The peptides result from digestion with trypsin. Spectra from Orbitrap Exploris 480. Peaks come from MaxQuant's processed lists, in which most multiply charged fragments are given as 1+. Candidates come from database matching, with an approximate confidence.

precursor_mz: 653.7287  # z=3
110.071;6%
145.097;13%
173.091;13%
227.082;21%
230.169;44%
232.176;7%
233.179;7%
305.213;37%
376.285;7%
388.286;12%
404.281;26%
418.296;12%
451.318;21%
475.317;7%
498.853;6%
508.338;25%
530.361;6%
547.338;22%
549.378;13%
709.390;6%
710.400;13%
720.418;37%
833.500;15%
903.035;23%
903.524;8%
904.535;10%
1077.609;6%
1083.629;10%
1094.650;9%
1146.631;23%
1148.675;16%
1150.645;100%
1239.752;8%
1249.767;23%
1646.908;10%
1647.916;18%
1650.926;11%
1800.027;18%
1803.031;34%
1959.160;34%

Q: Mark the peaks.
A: 305.213 [whole tag], 418.296 [b1], 451.318 [y1], 508.338 [y2], 547.338 [b2], 710.400 [b3], 720.418 [y4], 1239.752 [b5], 1249.767 [y6], 1959.160 [prec]

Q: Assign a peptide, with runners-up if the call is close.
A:
- (+304.21)-IEYPK(+304.21)PDGK(+304.21) 99%

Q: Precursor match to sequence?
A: Referenced to the computed m/z of 653.7292, the error is -0.8 ppm.